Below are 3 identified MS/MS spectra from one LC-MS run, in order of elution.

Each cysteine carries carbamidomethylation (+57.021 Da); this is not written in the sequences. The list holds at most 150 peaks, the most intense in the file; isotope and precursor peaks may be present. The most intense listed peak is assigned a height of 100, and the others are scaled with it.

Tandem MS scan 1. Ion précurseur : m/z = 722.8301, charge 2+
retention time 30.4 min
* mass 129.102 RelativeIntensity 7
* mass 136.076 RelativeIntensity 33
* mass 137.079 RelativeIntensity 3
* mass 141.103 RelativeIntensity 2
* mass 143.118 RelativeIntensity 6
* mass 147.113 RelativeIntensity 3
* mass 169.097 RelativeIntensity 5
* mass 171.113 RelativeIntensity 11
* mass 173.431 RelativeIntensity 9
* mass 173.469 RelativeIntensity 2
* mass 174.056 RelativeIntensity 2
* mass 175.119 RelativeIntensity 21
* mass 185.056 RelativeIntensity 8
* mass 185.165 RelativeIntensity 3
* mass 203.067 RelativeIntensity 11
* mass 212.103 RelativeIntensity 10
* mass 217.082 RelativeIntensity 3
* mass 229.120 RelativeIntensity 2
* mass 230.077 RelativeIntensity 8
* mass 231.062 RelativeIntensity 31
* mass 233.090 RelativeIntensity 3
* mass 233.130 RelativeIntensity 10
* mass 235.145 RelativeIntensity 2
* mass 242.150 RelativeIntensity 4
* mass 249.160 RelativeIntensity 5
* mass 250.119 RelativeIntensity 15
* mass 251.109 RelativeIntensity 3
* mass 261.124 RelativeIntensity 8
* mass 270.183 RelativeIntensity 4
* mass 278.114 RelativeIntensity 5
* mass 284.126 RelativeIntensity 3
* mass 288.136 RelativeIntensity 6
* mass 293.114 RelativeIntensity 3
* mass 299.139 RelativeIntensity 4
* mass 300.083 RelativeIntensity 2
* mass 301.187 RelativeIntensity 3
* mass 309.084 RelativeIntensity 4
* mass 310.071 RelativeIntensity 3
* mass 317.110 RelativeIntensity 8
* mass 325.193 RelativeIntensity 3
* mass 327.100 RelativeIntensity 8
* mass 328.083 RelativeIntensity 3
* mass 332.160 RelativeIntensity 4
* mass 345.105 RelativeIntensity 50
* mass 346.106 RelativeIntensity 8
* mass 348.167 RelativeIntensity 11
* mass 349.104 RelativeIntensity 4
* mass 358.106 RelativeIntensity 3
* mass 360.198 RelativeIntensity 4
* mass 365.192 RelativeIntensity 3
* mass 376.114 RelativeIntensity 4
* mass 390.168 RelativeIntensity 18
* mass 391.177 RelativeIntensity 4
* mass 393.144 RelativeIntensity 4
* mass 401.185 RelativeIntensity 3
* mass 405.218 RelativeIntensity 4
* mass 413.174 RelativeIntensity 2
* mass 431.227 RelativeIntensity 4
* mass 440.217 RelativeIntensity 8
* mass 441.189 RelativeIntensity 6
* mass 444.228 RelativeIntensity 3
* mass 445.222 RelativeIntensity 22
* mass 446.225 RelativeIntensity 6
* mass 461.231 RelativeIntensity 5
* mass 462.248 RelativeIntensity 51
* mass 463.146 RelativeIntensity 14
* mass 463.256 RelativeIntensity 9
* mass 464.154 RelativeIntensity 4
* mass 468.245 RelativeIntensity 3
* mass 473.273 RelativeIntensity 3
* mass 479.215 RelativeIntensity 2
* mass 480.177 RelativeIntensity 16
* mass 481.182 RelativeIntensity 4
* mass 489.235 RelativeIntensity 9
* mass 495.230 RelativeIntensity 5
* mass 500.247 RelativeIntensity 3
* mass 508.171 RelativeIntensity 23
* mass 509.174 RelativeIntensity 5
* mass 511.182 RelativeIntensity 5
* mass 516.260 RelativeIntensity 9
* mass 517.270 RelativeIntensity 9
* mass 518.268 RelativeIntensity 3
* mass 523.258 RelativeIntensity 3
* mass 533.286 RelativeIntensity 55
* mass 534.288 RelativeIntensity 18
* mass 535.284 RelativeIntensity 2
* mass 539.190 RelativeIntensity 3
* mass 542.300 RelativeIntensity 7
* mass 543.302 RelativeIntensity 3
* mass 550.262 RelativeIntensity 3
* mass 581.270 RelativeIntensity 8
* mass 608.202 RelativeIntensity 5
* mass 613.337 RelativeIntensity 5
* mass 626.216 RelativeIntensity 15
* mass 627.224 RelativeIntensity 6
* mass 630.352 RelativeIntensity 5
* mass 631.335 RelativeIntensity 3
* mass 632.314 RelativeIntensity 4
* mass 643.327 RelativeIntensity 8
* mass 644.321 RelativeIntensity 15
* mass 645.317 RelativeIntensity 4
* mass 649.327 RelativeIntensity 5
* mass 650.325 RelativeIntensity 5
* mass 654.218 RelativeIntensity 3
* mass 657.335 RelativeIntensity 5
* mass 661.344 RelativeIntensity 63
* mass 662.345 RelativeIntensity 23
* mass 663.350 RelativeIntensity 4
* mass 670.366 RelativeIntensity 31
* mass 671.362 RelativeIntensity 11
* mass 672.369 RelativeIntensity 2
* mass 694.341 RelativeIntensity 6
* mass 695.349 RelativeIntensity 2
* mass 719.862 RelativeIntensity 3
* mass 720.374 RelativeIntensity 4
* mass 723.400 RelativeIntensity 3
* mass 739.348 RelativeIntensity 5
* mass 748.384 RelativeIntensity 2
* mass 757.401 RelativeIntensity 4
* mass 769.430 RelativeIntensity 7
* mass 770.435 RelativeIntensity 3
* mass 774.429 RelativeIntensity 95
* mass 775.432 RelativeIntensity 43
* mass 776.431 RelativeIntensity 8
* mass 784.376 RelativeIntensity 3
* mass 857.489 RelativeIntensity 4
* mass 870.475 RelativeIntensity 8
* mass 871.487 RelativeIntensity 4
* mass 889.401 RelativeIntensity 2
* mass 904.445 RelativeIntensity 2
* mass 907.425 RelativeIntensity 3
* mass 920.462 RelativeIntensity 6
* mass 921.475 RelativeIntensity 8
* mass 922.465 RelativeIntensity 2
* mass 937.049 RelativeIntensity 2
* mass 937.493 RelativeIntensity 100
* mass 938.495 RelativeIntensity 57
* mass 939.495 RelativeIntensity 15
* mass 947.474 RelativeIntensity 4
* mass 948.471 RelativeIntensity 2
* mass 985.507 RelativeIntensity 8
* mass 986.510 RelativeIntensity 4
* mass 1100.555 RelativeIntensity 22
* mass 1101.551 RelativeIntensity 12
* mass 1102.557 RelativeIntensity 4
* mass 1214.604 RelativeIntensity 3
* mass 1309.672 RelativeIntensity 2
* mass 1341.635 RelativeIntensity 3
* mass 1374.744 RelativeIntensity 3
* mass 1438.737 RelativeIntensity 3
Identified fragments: 175.119 [y1], 365.192 [y2], 462.248 [y3], 533.286 [y4], 661.344 [y5], 774.429 [y6], 937.493 [y7], 1100.555 [y8], 1214.604 [y9], 231.062 [b2], 345.105 [b3], 508.171 [b4], 348.167 [y2-NH3], 445.222 [y3-NH3], 516.260 [y4-NH3], 644.321 [y5-NH3], 757.401 [y6-NH3], 920.462 [y7-NH3], 328.083 [b3-NH3], 203.067 [a2], 317.110 [a3], 480.177 [a4], 141.103 [int(AP-CO)], 169.097 [int(AP)], 230.077 [int(DN)], 242.150 [int(LQ)], 250.119 [int(NY-CO)], 278.114 [int(NY)], 288.136 [int(PW(kyn))], 393.144 [int(DNY)], 405.218 [int(YLQ)], 440.217 [int(YYL)], 136.076 [immonium Y], 137.079 [immonium Y 13C], 346.106 [b3 13C], 446.225 [y3-NH3 13C], 481.182 [a4 13C], 509.174 [b4 13C], 534.288 [y4 13C], 662.345 [y5 13C], 663.350 [y5 13C2], 775.432 [y6 13C], 776.431 [y6 13C2], 938.495 [y7 13C], 939.495 [y7 13C2], 1101.551 [y8 13C], 1102.557 [y8 13C2]
Sequence: DDNYYLQAPW(kyn)R
Match confidence: 90%
Runners-up: none found
Calculated mass: 1443.6419 Da
Share of listed intensity explained: 64%
Precursor neutral mass: 1443.646 Da

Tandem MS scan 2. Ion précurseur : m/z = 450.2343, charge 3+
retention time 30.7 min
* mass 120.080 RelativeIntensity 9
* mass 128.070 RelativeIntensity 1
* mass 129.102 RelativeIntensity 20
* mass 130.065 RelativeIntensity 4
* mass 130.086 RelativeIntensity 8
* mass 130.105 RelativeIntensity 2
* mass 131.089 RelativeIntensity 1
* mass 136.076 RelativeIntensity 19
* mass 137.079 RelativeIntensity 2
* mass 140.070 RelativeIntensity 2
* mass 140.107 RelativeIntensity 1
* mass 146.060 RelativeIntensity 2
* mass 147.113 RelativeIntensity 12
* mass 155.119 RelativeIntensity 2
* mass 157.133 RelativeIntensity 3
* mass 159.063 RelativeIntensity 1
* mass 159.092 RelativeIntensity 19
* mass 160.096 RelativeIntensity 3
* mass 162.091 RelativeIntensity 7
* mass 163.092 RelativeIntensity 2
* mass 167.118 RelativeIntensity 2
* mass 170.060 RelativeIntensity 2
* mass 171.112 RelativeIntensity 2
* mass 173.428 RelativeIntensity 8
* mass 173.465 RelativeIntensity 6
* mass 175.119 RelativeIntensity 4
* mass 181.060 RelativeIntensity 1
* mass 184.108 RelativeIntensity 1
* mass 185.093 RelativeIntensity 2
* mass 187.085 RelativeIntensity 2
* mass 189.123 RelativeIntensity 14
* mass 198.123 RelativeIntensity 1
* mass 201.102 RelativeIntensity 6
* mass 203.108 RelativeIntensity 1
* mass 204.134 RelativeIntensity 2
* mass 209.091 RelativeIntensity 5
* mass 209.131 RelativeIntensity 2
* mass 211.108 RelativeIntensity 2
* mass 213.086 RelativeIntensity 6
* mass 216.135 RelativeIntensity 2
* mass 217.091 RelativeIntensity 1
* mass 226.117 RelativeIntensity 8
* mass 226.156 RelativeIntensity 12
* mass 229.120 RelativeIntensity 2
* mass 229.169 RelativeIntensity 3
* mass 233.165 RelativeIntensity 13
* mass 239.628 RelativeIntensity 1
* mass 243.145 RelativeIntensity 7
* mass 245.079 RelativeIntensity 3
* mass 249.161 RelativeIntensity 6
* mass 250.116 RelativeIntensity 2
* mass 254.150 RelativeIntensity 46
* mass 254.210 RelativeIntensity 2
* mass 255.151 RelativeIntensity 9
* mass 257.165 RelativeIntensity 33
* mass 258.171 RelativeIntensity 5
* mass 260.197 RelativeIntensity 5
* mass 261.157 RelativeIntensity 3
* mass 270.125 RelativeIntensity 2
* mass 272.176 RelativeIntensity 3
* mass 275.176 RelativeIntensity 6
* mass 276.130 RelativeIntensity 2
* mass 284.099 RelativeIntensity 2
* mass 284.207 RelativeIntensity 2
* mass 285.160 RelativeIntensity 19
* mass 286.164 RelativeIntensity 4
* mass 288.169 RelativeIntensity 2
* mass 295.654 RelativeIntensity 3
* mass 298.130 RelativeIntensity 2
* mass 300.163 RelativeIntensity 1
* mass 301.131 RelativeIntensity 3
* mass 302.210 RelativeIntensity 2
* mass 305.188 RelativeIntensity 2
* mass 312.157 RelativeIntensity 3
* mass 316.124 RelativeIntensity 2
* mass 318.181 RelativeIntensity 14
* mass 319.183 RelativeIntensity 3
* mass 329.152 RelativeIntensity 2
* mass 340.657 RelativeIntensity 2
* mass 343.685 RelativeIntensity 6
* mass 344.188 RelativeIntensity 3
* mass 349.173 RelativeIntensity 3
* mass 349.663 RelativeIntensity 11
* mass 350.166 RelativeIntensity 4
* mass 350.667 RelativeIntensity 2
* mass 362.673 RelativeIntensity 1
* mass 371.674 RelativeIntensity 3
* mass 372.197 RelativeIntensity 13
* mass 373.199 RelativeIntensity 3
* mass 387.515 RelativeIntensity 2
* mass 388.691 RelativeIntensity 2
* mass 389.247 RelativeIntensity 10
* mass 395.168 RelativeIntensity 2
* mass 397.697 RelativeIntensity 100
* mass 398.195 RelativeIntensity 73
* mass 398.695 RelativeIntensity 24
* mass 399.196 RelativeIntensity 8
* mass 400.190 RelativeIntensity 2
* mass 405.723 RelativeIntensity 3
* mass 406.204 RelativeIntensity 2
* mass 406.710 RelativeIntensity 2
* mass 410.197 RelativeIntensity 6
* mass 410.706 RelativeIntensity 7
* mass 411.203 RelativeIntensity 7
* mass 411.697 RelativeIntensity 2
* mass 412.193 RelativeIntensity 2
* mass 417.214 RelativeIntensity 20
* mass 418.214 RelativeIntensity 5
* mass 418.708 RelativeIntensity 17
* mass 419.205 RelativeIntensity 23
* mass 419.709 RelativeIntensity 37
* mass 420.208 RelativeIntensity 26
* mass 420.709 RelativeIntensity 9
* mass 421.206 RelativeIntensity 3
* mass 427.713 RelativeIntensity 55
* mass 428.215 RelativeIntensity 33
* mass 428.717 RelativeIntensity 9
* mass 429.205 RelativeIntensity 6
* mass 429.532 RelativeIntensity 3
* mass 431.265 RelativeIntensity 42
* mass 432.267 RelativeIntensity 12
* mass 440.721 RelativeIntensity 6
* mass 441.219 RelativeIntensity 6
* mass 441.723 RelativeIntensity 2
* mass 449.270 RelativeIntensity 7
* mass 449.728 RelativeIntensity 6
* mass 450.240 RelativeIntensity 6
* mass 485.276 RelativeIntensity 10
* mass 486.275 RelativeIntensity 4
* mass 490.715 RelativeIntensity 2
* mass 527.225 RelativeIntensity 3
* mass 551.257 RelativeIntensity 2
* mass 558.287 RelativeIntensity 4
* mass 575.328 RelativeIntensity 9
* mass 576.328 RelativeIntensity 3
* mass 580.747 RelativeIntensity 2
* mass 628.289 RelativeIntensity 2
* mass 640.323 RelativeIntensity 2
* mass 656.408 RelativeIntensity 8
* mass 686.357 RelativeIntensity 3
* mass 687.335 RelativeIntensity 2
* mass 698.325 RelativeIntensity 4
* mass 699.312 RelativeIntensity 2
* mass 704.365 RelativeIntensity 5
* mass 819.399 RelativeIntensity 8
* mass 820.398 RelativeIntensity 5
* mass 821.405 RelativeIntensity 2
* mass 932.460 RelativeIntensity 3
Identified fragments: 147.113 [y1], 389.247 [y3], 575.328 [y4], 288.169 [y4²⁺], 704.365 [y5], 819.399 [y6], 410.197 [y6²⁺], 140.107 [b1], 254.150 [b2], 417.214 [b3], 129.102 [y1-H2O], 130.086 [y1-NH3], 686.357 [y5-H2O], 343.685 [y5-H2O²⁺], 400.190 [b3-NH3], 628.289 [b5-NH3], 226.156 [a2], 136.076 [immonium Y], 159.092 [immonium W], 130.105 [y1-H2O 13C], 131.089 [y1-NH3 13C], 137.079 [immonium Y 13C], 160.096 [immonium W 13C], 255.151 [b2 13C], 344.188 [y5-H2O²⁺ 13C], 418.214 [b3 13C], 576.328 [y4 13C], 820.398 [y6 13C], 821.405 [y6 13C2]
Sequence: (+26)-LNYLDEWNKK
Match confidence: 85%
Runners-up: none of these, probability 15%
Calculated mass: 1347.6823 Da
Share of listed intensity explained: 21%
Precursor neutral mass: 1347.681 Da

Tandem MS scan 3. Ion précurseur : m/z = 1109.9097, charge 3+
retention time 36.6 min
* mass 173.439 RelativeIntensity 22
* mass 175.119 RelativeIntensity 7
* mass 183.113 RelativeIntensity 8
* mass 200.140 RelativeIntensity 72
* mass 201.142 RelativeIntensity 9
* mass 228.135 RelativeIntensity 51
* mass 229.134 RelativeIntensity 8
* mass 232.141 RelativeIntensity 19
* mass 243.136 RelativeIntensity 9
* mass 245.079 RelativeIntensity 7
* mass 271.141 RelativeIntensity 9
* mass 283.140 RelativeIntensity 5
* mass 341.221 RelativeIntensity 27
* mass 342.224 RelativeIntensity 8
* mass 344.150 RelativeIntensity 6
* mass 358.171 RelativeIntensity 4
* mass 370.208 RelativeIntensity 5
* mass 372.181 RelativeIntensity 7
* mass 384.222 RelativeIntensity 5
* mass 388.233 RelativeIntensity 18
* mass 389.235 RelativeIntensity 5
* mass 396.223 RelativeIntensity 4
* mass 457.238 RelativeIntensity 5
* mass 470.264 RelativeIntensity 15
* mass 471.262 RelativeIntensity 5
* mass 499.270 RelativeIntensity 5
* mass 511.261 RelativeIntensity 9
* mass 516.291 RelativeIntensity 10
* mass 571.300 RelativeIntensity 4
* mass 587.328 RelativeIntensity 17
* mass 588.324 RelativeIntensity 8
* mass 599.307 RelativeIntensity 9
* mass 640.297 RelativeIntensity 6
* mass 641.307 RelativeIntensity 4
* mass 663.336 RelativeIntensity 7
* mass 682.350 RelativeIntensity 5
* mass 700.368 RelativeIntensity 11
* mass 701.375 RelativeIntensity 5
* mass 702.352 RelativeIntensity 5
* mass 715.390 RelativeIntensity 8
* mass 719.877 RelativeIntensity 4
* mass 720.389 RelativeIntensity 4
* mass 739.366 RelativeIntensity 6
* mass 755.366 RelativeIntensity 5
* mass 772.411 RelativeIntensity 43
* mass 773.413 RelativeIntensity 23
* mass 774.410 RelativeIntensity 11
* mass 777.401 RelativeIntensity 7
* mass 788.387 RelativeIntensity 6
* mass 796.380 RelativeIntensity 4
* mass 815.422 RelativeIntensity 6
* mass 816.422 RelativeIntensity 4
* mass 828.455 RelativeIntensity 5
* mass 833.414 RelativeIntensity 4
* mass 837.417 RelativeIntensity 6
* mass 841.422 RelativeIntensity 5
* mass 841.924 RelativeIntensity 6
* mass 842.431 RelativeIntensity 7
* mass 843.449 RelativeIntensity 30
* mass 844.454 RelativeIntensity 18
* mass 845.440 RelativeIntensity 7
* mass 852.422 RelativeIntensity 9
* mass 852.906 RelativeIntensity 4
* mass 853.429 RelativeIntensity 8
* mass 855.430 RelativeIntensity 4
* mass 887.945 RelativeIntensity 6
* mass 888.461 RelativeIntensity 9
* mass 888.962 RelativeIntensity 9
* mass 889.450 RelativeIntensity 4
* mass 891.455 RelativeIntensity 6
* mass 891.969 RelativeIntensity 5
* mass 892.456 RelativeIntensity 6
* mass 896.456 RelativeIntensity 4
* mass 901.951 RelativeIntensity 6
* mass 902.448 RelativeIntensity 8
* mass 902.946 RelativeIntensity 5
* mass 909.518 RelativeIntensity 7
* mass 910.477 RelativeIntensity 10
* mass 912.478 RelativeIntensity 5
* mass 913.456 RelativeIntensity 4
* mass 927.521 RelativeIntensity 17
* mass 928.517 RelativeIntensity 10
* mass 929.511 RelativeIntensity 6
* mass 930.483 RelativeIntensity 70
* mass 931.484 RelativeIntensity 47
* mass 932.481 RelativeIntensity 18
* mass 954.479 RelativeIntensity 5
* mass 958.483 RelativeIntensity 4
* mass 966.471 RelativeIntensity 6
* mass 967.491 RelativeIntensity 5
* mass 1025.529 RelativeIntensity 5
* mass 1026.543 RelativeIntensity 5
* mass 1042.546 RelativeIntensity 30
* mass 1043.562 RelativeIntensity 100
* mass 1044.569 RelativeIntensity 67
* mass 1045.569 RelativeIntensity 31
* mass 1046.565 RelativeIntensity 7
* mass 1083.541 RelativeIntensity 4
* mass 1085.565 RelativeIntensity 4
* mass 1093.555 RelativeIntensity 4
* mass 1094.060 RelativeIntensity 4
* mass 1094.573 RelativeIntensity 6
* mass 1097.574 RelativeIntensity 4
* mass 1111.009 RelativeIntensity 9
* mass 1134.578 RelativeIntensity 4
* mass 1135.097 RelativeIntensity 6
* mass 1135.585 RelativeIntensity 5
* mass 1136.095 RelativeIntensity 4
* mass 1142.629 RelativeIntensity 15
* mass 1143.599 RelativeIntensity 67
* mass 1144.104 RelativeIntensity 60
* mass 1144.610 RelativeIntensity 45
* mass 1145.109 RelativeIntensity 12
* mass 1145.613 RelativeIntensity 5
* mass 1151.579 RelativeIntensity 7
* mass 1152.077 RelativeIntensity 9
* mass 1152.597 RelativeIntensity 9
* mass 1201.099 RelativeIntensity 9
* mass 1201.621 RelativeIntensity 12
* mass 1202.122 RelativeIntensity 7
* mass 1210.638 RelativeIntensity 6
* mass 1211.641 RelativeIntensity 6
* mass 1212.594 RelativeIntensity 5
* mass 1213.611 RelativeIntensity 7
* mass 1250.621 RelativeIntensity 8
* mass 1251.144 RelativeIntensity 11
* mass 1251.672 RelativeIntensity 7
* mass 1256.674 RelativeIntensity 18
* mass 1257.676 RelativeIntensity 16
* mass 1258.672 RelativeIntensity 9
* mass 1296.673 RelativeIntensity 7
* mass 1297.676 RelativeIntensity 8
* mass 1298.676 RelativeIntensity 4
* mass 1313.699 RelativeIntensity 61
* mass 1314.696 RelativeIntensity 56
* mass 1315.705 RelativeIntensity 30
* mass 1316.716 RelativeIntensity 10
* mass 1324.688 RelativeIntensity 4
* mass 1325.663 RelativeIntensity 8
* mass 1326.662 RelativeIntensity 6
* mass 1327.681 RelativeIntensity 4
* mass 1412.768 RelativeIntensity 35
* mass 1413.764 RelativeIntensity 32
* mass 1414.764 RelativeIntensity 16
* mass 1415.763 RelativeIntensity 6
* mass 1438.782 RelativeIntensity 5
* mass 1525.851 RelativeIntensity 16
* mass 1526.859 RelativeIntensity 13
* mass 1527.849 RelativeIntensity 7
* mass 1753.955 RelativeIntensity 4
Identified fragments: 175.119 [y1], 232.141 [y2], 388.233 [y4], 516.291 [y5], 587.328 [y6], 715.390 [y7], 772.411 [y8], 843.449 [y9], 930.483 [y10], 1043.562 [y11], 1142.629 [y12], 1256.674 [y13], 1313.699 [y14], 1412.768 [y15], 1525.851 [y16], 1753.955 [y18], 1143.599 [y23²⁺], 228.135 [b2], 341.221 [b3], 470.264 [b4], 599.307 [b5], 828.455 [b7], 927.521 [b8], 1042.546 [b9], 1210.638 [b11], 1324.688 [b12], 852.422 [b15²⁺], 901.951 [b16²⁺], 958.483 [b17²⁺], 1093.555 [b20²⁺], 499.270 [y5-NH3], 912.478 [y10-H2O], 913.456 [y10-NH3], 1026.543 [y11-NH3], 1296.673 [y14-NH3], 1135.097 [y23-NH3²⁺], 682.350 [b6-H2O], 909.518 [b8-H2O], 1025.529 [b9-NH3], 1134.578 [b21-NH3²⁺], 200.140 [a2], 243.136 [int(LE)], 271.141 [int(VGN)], 283.140 [int(PAN)], 370.208 [int(VGNV)], 372.181 [int(LEE)], 396.223 [int(PANI)], 201.142 [a2 13C], 342.224 [b3 13C], 389.235 [y4 13C], 773.413 [y8 13C], 774.410 [y8 13C2], 844.454 [y9 13C], 902.448 [b16²⁺ 13C], 902.946 [b16²⁺ 13C2], 928.517 [b8 13C], 931.484 [y10 13C], 932.481 [y10 13C2], 1044.569 [y11 13C], 1045.569 [y11 13C2], 1046.565 [y11 13C3], 1094.060 [b20²⁺ 13C], 1144.104 [y23²⁺ 13C], 1144.610 [y23²⁺ 13C2], 1145.109 [y23²⁺ 13C3], 1211.641 [b11 13C], 1257.676 [y13 13C], 1258.672 [y13 13C2], 1297.676 [y14-NH3 13C], 1298.676 [y14-NH3 13C2], 1314.696 [y14 13C], 1315.705 [y14 13C2], 1316.716 [y14 13C3], 1413.764 [y15 13C], 1414.764 [y15 13C2], 1415.763 [y15 13C3], 1526.859 [y16 13C], 1527.849 [y16 13C2]
Sequence: NILEETKVDPANIDEVIVGNVLSAGQAQGVGR, carrying a sodium ion in place of a proton (+21.982 Da) at an undetermined site
Match confidence: 90%
Runners-up: none found
Precursor neutral mass: 3326.707 Da

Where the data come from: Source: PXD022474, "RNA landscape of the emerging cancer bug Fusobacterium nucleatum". Sampled organism(s): Fusobacterium nucleatum subsp. nucleatum ATCC 23726. Sample details: strain: ATCC 23726. The protease used was trypsin. These are HCD spectra acquired on Orbitrap Fusion.